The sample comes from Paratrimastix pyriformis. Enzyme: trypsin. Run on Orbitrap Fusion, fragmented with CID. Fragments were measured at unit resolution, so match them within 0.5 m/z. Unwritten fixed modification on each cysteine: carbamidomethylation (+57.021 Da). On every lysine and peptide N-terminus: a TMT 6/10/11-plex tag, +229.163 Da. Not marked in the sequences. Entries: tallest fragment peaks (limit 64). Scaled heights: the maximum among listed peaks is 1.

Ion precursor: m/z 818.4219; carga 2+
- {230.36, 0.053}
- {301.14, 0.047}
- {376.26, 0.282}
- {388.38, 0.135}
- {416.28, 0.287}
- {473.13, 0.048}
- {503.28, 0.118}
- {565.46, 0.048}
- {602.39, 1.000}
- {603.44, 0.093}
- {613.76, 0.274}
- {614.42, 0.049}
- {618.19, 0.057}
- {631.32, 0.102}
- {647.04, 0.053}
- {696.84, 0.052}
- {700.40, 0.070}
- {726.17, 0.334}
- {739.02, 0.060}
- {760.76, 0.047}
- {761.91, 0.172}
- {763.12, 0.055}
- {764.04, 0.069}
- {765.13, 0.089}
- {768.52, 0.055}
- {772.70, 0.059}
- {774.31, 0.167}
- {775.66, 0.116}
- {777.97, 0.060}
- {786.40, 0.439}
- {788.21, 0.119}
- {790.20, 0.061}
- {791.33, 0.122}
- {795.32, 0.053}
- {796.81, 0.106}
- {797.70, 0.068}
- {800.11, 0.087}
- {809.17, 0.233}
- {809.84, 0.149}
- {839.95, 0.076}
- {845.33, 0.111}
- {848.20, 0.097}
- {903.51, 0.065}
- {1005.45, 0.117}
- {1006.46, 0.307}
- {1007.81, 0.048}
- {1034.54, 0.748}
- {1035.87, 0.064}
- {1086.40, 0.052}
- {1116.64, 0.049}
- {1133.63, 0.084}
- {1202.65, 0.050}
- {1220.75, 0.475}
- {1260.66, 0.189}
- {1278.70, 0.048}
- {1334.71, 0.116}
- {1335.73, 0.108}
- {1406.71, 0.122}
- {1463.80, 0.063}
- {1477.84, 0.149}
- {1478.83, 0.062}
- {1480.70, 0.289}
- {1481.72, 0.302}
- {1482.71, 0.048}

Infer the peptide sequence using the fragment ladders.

The precursor appears at m/z 818.4219 with charge 2+; its neutral mass is 1634.829 Da.

From the C-terminus, the y series, with water plus one proton (19.018) as its origin:
y1 376.26: +357.24 = K(+229.16)
y3 602.39: +226.13 = a gap consistent with E + P, or L/I + L/I
y4 788.21: +185.82 = W
y5 845.33: +57.12 = G
y6 1005.45: +160.12 = C(+57.02)
y7 1133.63: +128.18 = Q
y8 1220.75: +87.12 = S
Remaining mass between the last y ion and MH+: 415.09 = W with the terminal +229.16

b ladder as read from the N-terminus, with a proton (1.007) as the base:
b1 416.28: +415.27 = W with the terminal +229.16
b2 503.28: +87.00 = S
b3 631.32: +128.04 = Q
b4 791.33: +160.01 = C(+57.02)
b5 848.20: +56.87 = G
b6 1034.54: +186.34 = W
b8 1260.66: +226.12 = a gap consistent with E + P, or L/I + L/I
What remains between the final b ion and the whole peptide (MH+, less water)? 357.17 = K(+229.16)

These singly charged ions give only part of the sequence: WSQCGW<gap 226.12>K.

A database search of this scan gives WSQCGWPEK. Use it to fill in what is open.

226.12 = PE (calculated 226.095)
Total: 1634.828 Da calculated, 1634.829 Da from the precursor.

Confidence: 99%
Peak annotations: 376.26 [y1], 602.39 [y3], 788.21 [y4], 845.33 [y5], 1005.45 [y6], 1133.63 [y7], 1220.75 [y8], 416.28 [b1], 503.28 [b2], 631.32 [b3], 791.33 [b4], 848.20 [b5], 1034.54 [b6], 1260.66 [b8], 1116.64 [y7-NH3], 1202.65 [y8-H2O], 614.42 [b3-NH3], 774.31 [b4-NH3], 388.38 [a1]